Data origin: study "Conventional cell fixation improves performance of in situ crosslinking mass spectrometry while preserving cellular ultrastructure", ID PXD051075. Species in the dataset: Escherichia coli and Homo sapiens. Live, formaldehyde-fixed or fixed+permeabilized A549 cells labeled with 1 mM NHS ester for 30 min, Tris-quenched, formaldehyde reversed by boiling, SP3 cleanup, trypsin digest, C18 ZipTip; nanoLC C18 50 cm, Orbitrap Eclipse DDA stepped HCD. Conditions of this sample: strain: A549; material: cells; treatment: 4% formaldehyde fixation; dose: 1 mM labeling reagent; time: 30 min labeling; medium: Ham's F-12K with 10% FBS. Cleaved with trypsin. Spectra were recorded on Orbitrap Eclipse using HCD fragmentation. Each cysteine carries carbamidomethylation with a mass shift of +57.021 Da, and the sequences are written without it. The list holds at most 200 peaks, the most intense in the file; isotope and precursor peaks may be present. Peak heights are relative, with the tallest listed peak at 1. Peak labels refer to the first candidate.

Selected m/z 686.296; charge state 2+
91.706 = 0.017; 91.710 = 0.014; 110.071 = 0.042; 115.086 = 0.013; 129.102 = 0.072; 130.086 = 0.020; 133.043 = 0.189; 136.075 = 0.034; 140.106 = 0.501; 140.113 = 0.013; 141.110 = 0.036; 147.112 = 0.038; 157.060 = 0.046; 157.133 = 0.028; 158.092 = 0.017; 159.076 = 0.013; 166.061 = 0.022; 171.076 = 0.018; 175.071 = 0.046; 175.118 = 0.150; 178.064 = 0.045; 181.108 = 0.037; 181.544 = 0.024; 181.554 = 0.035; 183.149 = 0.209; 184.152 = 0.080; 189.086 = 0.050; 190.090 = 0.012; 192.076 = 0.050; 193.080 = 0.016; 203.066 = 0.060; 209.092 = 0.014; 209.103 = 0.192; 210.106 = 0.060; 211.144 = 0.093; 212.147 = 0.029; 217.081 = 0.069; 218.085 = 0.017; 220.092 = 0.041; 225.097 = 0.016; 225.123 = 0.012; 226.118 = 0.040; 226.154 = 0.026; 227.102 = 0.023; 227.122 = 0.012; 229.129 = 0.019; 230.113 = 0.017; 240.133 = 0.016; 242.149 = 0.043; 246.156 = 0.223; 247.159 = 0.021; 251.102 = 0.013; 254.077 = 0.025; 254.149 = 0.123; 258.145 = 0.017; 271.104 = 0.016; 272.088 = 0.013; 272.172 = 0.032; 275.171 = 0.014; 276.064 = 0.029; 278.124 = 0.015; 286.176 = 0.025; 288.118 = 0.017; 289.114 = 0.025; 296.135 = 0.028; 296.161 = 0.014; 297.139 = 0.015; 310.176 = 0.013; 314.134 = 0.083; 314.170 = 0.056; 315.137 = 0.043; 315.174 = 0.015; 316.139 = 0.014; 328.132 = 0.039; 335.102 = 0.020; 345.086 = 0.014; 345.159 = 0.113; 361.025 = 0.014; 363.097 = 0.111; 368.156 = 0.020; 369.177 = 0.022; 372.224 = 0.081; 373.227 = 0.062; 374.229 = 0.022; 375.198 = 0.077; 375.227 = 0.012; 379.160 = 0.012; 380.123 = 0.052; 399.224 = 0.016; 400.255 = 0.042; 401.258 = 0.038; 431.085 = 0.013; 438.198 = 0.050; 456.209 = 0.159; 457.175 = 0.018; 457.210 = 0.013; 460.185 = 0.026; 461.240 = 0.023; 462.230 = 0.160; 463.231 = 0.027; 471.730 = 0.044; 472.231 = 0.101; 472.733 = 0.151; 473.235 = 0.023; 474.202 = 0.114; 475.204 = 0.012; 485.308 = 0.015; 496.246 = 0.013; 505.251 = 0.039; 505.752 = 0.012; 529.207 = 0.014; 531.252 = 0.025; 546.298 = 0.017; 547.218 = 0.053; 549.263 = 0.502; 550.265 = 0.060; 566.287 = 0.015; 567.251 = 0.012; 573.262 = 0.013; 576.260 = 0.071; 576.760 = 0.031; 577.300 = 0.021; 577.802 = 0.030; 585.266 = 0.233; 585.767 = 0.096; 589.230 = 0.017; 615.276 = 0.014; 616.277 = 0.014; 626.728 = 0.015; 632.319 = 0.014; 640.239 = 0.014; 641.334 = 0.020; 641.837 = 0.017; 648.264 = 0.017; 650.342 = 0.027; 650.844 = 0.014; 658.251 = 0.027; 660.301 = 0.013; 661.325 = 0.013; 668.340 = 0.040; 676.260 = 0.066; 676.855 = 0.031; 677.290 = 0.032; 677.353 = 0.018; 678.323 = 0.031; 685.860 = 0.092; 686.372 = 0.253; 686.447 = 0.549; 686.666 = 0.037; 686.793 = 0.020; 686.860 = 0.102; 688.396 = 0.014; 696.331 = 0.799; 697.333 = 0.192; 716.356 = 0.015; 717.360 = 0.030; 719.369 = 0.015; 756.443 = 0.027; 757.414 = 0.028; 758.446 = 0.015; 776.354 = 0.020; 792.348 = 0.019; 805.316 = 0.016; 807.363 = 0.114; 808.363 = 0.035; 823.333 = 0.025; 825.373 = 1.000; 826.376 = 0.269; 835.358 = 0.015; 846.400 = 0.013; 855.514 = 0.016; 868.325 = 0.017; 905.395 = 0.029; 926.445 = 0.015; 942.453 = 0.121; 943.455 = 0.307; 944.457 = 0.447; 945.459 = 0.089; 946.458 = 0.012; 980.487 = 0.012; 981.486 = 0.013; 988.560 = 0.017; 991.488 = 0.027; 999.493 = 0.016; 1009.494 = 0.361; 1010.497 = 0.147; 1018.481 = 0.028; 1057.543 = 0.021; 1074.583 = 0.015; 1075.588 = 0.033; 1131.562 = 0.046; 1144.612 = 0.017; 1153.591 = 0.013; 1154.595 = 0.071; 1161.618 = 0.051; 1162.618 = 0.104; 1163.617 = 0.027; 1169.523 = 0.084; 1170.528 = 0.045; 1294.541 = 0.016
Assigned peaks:
y1: 175.118
y2: 246.156
y3: 375.198
y4: 462.230
y5: 549.263
y6: 696.331
y7: 825.373
y8: 1009.494
y8²⁺: 505.251
y9: 1169.523
y9²⁺: 585.266
b2: 203.066
b3: 363.097
b4: 547.218
b5: 676.260
b6: 823.333
y1-NH3: 158.092
y2-NH3: 229.129
y5-H2O: 531.252
y6-H2O: 678.323
y7-H2O: 807.363
y8-H2O: 991.488
y8-H2O²⁺: 496.246
y9-H2O²⁺: 576.260
b3-H2O: 345.086
b4-H2O: 529.207
b5-H2O: 658.251
b6-H2O: 805.316
a2: 175.071
a3: 335.102
a5: 648.264
parent-H2O²⁺: 677.290
int(SE-CO): 189.086
int(SE): 217.081
int(DC): 276.064
int(K[+56.0262]E-CO): 286.176
int(SEA): 288.118
int(K[+56.0262]E-H2O): 296.161
int(K[+56.0262]E): 314.170
int(CK[+56.0262]): 345.159
int(DCK[+56.0262]): 460.185
int(K[+56.0262]EF): 461.240
int(CK[+56.0262]E): 474.202
int(DCK[+56.0262]E): 589.230
immonium C(cam): 133.043
int(SE-CO)+i: 190.090
int(SE)+i: 218.085
y2+i: 247.159
int(K[+56.0262]E)+i: 315.174
y4+i: 463.231
int(CK[+56.0262]E)+i: 475.204
y8²⁺+i: 505.752
y5+i: 550.265
y9-H2O²⁺+i: 576.760
y9²⁺+i: 585.767
y6+i: 697.333
y7-H2O+i: 808.363
y7+i: 826.376
y8+i: 1010.497
y9+i: 1170.528
Interpretation: SDCK[+56.0262]EFSSEAR, 90%
Modifications: propionylation on K4
Elemental formula: C55H86N16O23S
Monoisotopic mass: 1370.5772 Da
Intensity explained: 48%
Bond coverage: 9 of 10
From protein: Heat shock protein 75 kDa, mitochondrial (TRAP1, Q12931)
Residues: 259-269
Order not fixed by the main ion series: S1-D2